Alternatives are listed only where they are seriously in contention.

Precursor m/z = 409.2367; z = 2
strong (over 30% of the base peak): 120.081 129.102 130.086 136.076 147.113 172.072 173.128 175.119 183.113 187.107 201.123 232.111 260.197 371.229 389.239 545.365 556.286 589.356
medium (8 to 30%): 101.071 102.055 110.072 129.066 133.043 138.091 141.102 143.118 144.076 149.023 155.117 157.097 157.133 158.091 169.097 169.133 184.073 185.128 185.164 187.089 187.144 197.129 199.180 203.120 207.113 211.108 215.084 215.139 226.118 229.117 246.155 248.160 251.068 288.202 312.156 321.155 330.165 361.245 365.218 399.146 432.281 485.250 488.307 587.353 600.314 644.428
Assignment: EVTVELK, 0.99
Modified residues: none
Chemical formula: C36H64N8O13
Calculated monoisotopic mass: 816.4593 Da
Matched intensity: 35%
Bond coverage: 5 of 6
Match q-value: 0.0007
Organism: Chlorella vulgaris
Precursor neutral mass: 816.459 Da
Order taken from the database: E1-V2
Labelled peaks:
y1+	147.113
y2+	260.197
y3+	389.239
y4+	488.307
y5+	589.356
b2+	229.117
b3+	330.165
y1-H2O+	129.102
y1-NH3+	130.086
y3-H2O+	371.229
b2-H2O+	211.108
b3-H2O+	312.156
a1+	102.055
a2+	201.123

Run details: Biological source: Chlorella vulgaris. Sample details: material: whole cells; treatment: spark discharge; extract: pellet; time: directly processed. The enzyme used for digestion was trypsin. Run on Q Exactive, fragmented with HCD.